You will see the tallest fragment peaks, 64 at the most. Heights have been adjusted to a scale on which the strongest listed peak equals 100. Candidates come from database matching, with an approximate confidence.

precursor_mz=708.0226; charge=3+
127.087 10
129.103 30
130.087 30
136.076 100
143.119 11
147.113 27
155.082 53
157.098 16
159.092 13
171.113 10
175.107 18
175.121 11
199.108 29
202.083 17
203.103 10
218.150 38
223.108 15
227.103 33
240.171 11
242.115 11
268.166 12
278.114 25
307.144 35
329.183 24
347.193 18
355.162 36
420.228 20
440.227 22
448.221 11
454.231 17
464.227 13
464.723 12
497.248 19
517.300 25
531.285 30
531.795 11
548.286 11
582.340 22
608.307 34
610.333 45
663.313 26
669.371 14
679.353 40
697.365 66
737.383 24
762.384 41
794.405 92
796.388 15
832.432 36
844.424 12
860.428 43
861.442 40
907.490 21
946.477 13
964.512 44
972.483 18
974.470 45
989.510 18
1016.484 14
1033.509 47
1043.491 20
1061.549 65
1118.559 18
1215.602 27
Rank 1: RGPEGLSYNSPGLGGYGLEAK
Certainty: almost certain, 99%
PTMs: none | Molecular formula: C93H144N26O31 | Monoisotopic mass: 2121.0491 Da | Bonds covered: 15 of 20 | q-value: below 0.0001 | Protein match: ABC transporter (NCU04097, Q1K6V7) | Location: 265-285 | Precursor neutral mass: 2121.046 Da | Order not fixed by the main ion series: R1-E4, G15-Y16, G17-L18
Peak identities: 147.113 is y1 | 218.150 is y2 | 347.193 is y3 | 517.300 is y5 | 737.383 is y7 | 794.405 is y8 | 907.490 is y9 | 964.512 is y10 | 531.285 is y11++ | 440.227 is b4 | 497.248 is b5 | 610.333 is b6 | 697.365 is b7 | 860.428 is b8 | 974.470 is b9 | 129.103 is y1-H2O | 130.087 is y1-NH3 | 329.183 is y3-H2O | 679.353 is b7-H2O | 1043.491 is b10-H2O | 582.340 is a6 | 669.371 is a7 | 832.432 is a8 | 946.477 is a9 | 127.087 is internal-GP-CO | 143.119 is internal-GL-CO | 155.082 is internal-GP | 171.113 is internal-GL | 199.108 is internal-PE-CO | 202.083 is internal-NS | 227.103 is internal-PE | 242.115 is internal-SPG | 268.166 is internal-PGL | 278.114 is internal-YN | 136.076 is Y immonium

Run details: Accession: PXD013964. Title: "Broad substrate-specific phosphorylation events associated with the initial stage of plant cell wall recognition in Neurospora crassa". Organism: Neurospora crassa. Sample conditions: strain: FGSC 2489; genotype: wild type; medium: Vogel's salts, pre-grown on 2% sucrose; treatment: D-xylose; dose: 2 mM; time: 2 minute. Protease: trypsin. Instrument of acquisition: Q Exactive.